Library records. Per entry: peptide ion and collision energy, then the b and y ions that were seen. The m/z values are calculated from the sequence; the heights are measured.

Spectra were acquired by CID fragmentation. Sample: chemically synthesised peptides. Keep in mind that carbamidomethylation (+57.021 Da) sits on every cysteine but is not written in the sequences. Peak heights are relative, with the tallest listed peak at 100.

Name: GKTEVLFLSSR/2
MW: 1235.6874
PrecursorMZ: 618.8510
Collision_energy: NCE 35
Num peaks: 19
186.12 11 b2
262.15 5 y2
287.17 3 b3
349.18 18 y3
416.21 6 b4
444.76 1 b8++
462.27 23 y4
515.28 17 b5
590.34 1 y10++
609.34 100 y5
628.37 9 b6
722.42 56 y6
775.43 15 b7
821.49 30 y7
888.52 16 b8
950.53 26 y8
975.55 10 b9
1051.58 54 y9
1062.58 2 b10

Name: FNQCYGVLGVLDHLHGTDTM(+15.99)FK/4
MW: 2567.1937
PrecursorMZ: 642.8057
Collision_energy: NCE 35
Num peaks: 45
262.12 5 b2
390.18 2 b3
401.53 1 y10+++
441.22 1 y3
476.71 2 y8++
477.56 4 y12+++
510.59 4 y13+++
529.59 11 y14+++
533.26 3 y9++
542.26 6 y4
550.21 3 b4
567.29 16 y15+++
585.29 7 b15+++
600.31 4 y16+++
601.78 6 y10++
604.29 2 b16+++
619.32 9 y17+++
657.29 1 y5
659.30 11 y11++
673.67 6 y18+++
676.32 2 b18+++
710.00 2 b19+++
713.27 2 b5
715.84 29 y12++
727.02 19 y19+++
752.36 1 b13++
758.34 5 y6
759.01 3 b20+++
765.37 18 y13++
770.29 47 b6
793.89 100 y14++
808.04 12 b21+++
808.90 2 b14++
815.36 6 y7
850.43 33 y15++
869.36 16 b7
877.43 2 b15++
899.96 2 y16++
928.47 4 y17++
952.42 2 y8
982.45 1 b8
1010.00 2 y18++
1039.47 5 b9
1090.02 1 y19++
1138.54 1 b10

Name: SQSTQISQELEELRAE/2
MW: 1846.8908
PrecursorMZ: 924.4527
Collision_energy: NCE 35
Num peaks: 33
303.13 2 b3
375.20 39 y3
404.18 2 b4
488.28 19 y4
494.75 1 y8++
532.24 7 b5
558.78 2 y9++
602.30 2 y10++
617.33 33 y5
645.32 13 b6
658.84 6 y11++
722.87 3 y12++
732.35 6 b7
746.37 32 y6
773.39 4 y13++
815.41 51 b14++
816.91 19 y14++
850.93 50 b15++
859.45 100 y7
860.41 32 b8
880.94 15 y15++
988.49 22 y8
989.45 21 b9
1102.54 15 b10
1116.55 17 y9
1203.59 60 y10
1231.58 17 b11
1316.67 18 y11
1360.62 12 b12
1444.73 5 y12
1473.71 24 b13
1545.78 4 y13
1632.81 5 y14

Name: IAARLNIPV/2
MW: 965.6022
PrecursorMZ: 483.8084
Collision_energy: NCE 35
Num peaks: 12
185.13 2 b2
215.14 67 y2
328.22 4 y3
376.74 2 b7++
391.75 2 y7++
412.27 1 b4
425.27 14 b8++
427.27 2 y8++
525.35 1 b5
639.39 5 b6
752.48 100 b7
782.49 4 y7

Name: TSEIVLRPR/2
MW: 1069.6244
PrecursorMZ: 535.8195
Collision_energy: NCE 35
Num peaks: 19
175.12 16 y1
189.09 10 b2
271.18 6 y4++
272.17 40 y2
318.13 60 b3
320.72 14 y5++
377.26 100 y6++
428.27 16 y3
431.21 18 b4
441.78 32 y7++
485.30 24 y8++
530.28 4 b5
541.36 14 y4
640.43 38 y5
643.37 10 b6
753.51 12 y6
799.47 42 b7
882.55 6 y7
896.52 14 b8

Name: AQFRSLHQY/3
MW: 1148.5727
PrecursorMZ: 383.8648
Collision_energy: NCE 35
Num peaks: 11
182.08 5 y1
200.10 16 b2
252.14 3 b4++
310.14 3 y2
324.16 1 y5++
402.21 2 y6++
420.73 5 b7++
475.75 100 y7++
484.76 8 b8++
539.78 12 y8++
647.31 2 y5

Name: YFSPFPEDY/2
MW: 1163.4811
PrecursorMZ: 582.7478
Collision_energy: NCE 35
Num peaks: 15
182.08 14 y1
297.11 7 y2
311.14 4 b2
398.17 12 b3
426.15 5 y3
495.22 5 b4
523.20 100 y4
642.29 74 b5
670.27 4 y5
739.34 5 b6
767.32 12 y6
854.36 6 y7
868.39 10 b7
983.41 21 b8
1001.43 1 y8

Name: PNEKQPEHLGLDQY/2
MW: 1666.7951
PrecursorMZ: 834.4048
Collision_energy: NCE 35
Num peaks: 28
310.14 4 y2
341.15 9 b3
425.17 3 y3
469.24 10 b4
536.26 2 y9++
537.27 2 b9++
565.78 2 b10++
595.27 5 y5
597.30 32 b5
622.33 8 b11++
664.34 3 y11++
679.84 39 b12++
708.36 13 y6
728.86 7 y12++
743.87 52 b13++
785.88 5 y13++
823.39 3 b7
845.42 17 y7
960.45 18 b8
974.46 2 y8
1071.51 100 y9
1073.54 36 b9
1130.56 5 b10
1199.57 4 y10
1243.64 12 b11
1327.66 9 y11
1358.67 29 b12
1456.71 3 y12

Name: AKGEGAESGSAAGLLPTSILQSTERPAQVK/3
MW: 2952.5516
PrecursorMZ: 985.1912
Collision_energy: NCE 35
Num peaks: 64
374.24 2 y3
386.20 5 b4
414.24 2 y7++
443.22 4 b5
473.22 1 b11++
508.74 4 b12++
514.26 6 b6
537.25 2 b13++
542.33 16 y5
572.31 5 y10++
593.79 2 b14++
628.85 5 y11++
643.30 13 b7
650.33 2 b15++
685.39 3 y12++
698.43 25 y6
728.91 7 y13++
730.34 8 b8
779.43 2 y14++
787.36 7 b9
792.90 2 b18++
827.96 99 y15++
849.44 4 b19++
874.39 12 b10
884.50 42 y16++
905.98 4 b20++
928.52 18 y8
941.04 17 y17++
945.43 18 b11
970.01 60 b21++
1005.07 41 y19++
1013.53 2 b22++
1015.55 32 y9
1016.46 23 b12
1040.59 32 y20++
1064.05 2 b23++
1073.49 11 b13
1084.11 15 y21++
1112.62 66 y22++
1128.57 9 b24++
1143.61 28 y10
1156.13 100 y23++
1186.57 25 b14
1206.62 26 b25++
1220.66 49 y24++
1256.70 44 y11
1284.69 74 y26++
1290.67 8 b27++
1299.65 52 b15
1349.21 12 y27++
1354.70 18 b28++
1369.78 9 y12
1377.72 64 y28++
1396.71 3 b16
1404.23 8 b29++
1456.81 6 y13
1497.75 2 b17
1557.86 2 y14
1654.91 40 y15
1697.87 2 b19
1768.00 5 y16
1810.95 2 b20
1938.10 1 y18
1939.01 2 b21

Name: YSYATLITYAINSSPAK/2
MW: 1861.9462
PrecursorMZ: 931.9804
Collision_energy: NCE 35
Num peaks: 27
315.20 11 y3
402.23 17 y4
414.17 1 b3
485.20 3 b4
489.27 7 y5
586.25 7 b5
603.31 31 y6
699.33 19 b6
716.39 30 y7
787.43 57 y8
806.93 4 y15++
812.42 23 b7
850.45 2 y16++
913.47 30 b8
950.49 55 y9
1051.54 100 y10
1076.53 11 b9
1147.57 16 b10
1164.63 71 y11
1260.65 15 b11
1277.71 20 y12
1374.69 7 b12
1378.76 15 y13
1449.79 6 y14
1461.73 24 b13
1548.76 6 b14
1716.85 3 b16

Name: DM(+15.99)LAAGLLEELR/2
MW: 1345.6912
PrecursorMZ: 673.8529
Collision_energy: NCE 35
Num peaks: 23
263.07 18 b2
288.20 10 y2
376.15 25 b3
415.24 2 y7++
417.25 17 y3
447.19 29 b4
486.28 1 y9++
518.23 36 b5
542.82 10 y10++
546.29 42 y4
575.25 10 b6
616.34 9 y11++
659.37 54 y5
688.33 25 b7
772.46 17 y6
801.42 29 b8
829.48 100 y7
900.51 83 y8
930.46 13 b9
971.55 45 y9
1059.50 8 b10
1084.64 25 y10
1172.59 11 b11

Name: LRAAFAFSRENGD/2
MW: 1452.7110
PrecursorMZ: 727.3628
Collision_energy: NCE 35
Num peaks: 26
270.19 21 b2
305.11 2 y3
339.15 3 y6++
341.23 7 b3
412.27 12 b4
434.15 2 y4
510.79 26 b9++
557.25 9 y10++
559.34 26 b5
575.31 52 b10++
590.25 12 y5
592.77 3 y11++
630.37 38 b6
632.33 41 b11++
660.84 97 b12++
670.82 100 y12++
677.28 31 y6
777.44 47 b7
824.35 38 y7
864.47 17 b8
895.39 48 y8
1020.57 2 b9
1042.46 38 y9
1113.50 29 y10
1149.62 3 b10
1184.53 81 y11